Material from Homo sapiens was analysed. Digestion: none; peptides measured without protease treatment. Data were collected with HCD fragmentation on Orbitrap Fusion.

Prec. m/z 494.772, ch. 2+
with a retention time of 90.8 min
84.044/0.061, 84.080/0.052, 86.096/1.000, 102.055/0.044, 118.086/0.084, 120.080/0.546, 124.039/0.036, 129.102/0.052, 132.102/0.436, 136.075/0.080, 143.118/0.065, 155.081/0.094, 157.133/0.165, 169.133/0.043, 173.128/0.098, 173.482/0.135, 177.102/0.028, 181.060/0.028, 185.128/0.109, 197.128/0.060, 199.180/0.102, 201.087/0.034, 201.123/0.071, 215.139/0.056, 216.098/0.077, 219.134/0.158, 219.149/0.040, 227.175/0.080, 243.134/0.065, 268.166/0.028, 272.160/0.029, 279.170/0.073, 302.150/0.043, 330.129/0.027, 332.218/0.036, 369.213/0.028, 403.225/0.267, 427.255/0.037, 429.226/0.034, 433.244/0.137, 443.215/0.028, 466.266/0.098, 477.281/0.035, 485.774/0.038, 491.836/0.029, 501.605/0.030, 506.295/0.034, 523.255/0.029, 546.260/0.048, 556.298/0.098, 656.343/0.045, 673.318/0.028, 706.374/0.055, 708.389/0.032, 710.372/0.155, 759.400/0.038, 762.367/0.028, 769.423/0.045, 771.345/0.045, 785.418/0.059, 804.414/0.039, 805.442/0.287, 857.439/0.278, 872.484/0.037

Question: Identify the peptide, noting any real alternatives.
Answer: LLAEEPGFL
How sure: 98%

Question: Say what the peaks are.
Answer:
y1	132.102
y2	279.170
y4	433.244
y7	762.367
b2	227.175
b4	427.255
b5	556.298
b7	710.372
b8	857.439
y6-H2O	673.318
a2	199.180
int. PG	155.081
int. LA-CO	157.133
int. LA	185.128
int. AE	201.087
int. PGF	302.150
int. AEE	330.129
int. LAEE	443.215
immonium E-H2O	84.044
immonium L/I	86.096
immonium E	102.055
immonium F	120.080

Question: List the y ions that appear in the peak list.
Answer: y1, y2, y4 and y7.

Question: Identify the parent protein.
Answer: WD repeat-containing protein 46 (WDR46, O15213), residues 152 to 160.

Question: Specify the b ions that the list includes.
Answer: b2, b4, b5, b7 and b8.

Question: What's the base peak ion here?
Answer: m/z 86.096 corresponds to immonium L/I, i.e. the immonium ion of leucine or isoleucine.